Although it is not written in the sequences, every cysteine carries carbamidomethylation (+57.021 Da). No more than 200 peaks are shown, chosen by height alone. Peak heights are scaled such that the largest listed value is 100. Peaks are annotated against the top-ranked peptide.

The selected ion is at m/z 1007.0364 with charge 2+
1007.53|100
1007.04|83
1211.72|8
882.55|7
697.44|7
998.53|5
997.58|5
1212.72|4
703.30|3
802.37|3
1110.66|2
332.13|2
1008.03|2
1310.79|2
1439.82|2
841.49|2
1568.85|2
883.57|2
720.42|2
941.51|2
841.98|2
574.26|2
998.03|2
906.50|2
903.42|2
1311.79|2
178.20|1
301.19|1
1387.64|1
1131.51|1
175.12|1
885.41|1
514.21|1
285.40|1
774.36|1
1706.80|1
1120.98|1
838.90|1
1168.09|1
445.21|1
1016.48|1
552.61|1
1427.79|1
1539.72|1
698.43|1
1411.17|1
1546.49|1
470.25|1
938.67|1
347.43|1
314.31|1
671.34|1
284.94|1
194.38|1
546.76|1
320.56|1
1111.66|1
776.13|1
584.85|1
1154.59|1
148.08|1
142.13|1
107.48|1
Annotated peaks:
- 175.12: y1
- 697.44: y6
- 882.55: y8
- 997.58: y9
- 1110.66: y10
- 1211.72: y11
- 1310.79: y12
- 1439.82: y13
- 720.42: y13 2+
- 1568.85: y14
- 841.49: y15 2+
- 941.51: y17 2+
- 332.13: b3
- 445.21: b4
- 574.26: b5
- 703.30: b6
- 802.37: b7
- 903.42: b8
- 1016.48: b9
- 1131.51: b10
- 885.41: b8-H2O
- 998.03: p-H2O 2+
- 998.53: p-NH3 2+
- 1007.04: p 2+
- 841.98: y15 2+ isotope
- 1007.53: p 2+ isotope
- 1111.66: y10 isotope
- 1212.72: y11 isotope
- 1311.79: y12 isotope
Assignment: MAELEEVTLDGKPLQALR
ID confidence: 0.99
Mods: none
Molecular formula: C87H149N23O29S
Error: -1.5 ppm
Explained intensity: 87%

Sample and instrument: The fragments were produced by HCD. These are synthetic peptides, not a digest.